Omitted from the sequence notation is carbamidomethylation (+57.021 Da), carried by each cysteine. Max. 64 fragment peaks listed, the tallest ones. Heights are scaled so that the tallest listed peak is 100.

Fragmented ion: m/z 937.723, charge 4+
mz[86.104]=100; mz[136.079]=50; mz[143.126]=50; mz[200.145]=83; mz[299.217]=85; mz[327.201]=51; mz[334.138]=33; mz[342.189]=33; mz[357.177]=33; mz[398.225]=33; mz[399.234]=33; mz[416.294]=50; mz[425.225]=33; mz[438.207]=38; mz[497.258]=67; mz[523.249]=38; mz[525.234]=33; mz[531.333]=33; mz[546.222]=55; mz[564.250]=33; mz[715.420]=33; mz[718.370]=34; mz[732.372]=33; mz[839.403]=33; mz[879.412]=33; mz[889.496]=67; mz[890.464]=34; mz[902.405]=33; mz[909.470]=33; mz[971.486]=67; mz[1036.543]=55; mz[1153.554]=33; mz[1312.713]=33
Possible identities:
  VGGIVANMNDLSTYMVENLLMGLYLFSSALDLGVK 0.60
Marked peaks: 416.294 y4, 531.333 y5 +D, 715.420 y7 +AL, 889.496 y9 +SS, 1036.543 y10 +F, 1312.713 y12 +YL, 327.201 b4, 971.486 b10, 839.403 b9-NH3, 1153.554 b12-H2O, 357.177 int ENL, 136.079 immonium Y

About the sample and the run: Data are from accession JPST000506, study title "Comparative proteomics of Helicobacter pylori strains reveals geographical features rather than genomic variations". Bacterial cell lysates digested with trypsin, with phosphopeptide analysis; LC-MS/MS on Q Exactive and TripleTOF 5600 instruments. Digested with trypsin.